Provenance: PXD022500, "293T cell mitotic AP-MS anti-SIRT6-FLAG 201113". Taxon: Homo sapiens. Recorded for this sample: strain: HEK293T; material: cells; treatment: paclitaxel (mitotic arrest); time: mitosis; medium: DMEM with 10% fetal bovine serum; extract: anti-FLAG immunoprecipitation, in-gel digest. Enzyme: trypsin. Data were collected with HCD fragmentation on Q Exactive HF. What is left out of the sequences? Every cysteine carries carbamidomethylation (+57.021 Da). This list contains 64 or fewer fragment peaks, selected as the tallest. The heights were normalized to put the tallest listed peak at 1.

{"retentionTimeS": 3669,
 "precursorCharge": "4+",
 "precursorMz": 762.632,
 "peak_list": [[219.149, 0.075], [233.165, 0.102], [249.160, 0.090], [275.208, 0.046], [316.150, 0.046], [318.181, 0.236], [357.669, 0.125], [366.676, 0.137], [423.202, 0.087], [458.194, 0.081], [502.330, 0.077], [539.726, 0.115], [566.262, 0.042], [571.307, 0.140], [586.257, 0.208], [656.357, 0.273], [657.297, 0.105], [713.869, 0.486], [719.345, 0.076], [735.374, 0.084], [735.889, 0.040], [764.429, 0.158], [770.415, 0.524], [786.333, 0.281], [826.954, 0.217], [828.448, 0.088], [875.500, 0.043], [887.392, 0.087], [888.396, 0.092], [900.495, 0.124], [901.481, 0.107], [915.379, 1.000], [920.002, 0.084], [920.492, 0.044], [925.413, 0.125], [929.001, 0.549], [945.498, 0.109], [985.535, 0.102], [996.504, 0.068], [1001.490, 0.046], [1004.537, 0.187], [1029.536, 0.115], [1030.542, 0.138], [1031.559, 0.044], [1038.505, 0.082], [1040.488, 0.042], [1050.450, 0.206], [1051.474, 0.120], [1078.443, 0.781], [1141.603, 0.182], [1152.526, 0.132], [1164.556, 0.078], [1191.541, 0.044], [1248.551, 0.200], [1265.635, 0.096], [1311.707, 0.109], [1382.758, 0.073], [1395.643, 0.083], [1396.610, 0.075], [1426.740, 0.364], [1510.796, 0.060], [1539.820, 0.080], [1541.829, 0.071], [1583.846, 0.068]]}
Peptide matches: {"GRQEDAEEYLGFILN[Deamidated]GLHEEMLNLKK": 0.99}
Mods: deamidation on N15
Calculated mass: 3046.5070 Da
Backbone bonds with an ion: 16 of 25
Residues the ladder does not order: G1-D5, G16-L17, E20-L22, N23-L24
Fragment ions: y(2) (275.208); y(4) (502.330); y(7) (875.500); y(8) (1004.537); y(9) (1141.603); y(9)^2+ (571.307); y(11) (1311.707); y(11)^2+ (656.357); y(12) (1426.740); y(12)^2+ (713.869); y(13) (1539.820); y(13)^2+ (770.415); y(14)^2+ (826.954); y(15)^2+ (900.495); y(16)^2+ (929.001); y(17)^2+ (985.535); b(5) (586.257); b(6) (657.297); b(7) (786.333); b(8) (915.379); b(8)^2+ (458.194); b(9) (1078.443); b(9)^2+ (539.726); b(10) (1191.541); b(11) (1248.551); y(16)-H2O^2+ (920.002); y(16)-NH3^2+ (920.492); a(8) (887.392); a(9) (1050.450); internal-LGF (318.181); a(8) iso1 (888.396)